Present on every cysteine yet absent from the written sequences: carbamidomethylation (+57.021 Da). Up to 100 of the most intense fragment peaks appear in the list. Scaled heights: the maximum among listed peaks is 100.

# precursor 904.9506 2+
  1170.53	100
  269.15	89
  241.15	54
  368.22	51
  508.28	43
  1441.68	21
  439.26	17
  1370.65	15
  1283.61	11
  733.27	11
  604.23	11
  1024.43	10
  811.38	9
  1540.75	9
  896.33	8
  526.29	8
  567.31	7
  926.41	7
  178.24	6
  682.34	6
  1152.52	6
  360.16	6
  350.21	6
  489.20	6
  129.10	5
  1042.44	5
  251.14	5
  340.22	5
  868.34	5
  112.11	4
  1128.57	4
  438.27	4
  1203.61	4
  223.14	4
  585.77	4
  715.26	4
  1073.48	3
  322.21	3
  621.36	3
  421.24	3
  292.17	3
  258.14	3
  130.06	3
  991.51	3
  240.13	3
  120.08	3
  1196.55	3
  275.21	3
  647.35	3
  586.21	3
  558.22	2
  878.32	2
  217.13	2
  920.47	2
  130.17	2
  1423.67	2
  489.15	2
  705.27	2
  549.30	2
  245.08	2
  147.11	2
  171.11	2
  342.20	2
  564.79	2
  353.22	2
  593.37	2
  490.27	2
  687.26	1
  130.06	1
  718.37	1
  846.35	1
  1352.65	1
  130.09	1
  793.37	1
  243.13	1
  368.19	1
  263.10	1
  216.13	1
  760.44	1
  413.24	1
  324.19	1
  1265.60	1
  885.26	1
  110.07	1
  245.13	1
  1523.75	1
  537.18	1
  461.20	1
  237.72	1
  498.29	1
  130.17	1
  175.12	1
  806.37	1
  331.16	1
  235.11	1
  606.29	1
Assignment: (+26)-ELVASIPFDEDEYKK (good)
PTMs: an acetaldehyde adduct on the N-terminus | Backbone bonds with an ion: 13 of 14 | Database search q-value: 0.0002 | Measured neutral mass: 1807.887 Da | Residues the ladder does not order: E1-L2
Assigned peaks: imm. F at 120.08; y1-H2O at 129.10; y1-NH3 at 130.09; y1 at 147.11; internal VA at 171.11; internal PF-CO at 217.13; internal FD-CO at 235.11; internal VAS-H2O at 240.13; a2 at 241.15; internal DE at 245.08; internal PF at 245.13; b2-H2O at 251.14; internal VAS at 258.14; internal FD at 263.10; b2 at 269.15; y2 at 275.21; internal YK at 292.17; a3 at 340.22; b3-H2O at 350.21; internal PFD at 360.16; b3 at 368.22; b4-H2O at 421.24; y3 at 438.27; b4 at 439.26; internal DEDE at 489.15; internal PFDE at 489.20; a5 at 498.29; b5-H2O at 508.28; b5 at 526.29; internal EDEY at 537.18; y4-H2O at 549.30; y4 at 567.31; y9 2+ at 585.77; internal PFDED at 604.23; b6-H2O at 621.36; y5 at 682.34; internal PFDEDE at 733.27; y6-H2O at 793.37; y6 at 811.38; y7 at 926.41; y8 at 1073.48; y9-H2O at 1152.52; y9 at 1170.53; y10-H2O at 1265.60; y10 at 1283.61; y11-H2O at 1352.65; y11 at 1370.65; y12-H2O at 1423.67; y12 at 1441.68; y13 at 1540.75

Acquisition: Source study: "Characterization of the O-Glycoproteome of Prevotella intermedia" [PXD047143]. The sample was prepared from Prevotella intermedia ATCC 25611 = DSM 20706. Recorded for this sample: strain: ATCC 25611. Digestion of the proteins employed trypsin. Fragment spectra were generated by HCD and measured on Orbitrap Fusion Lumos.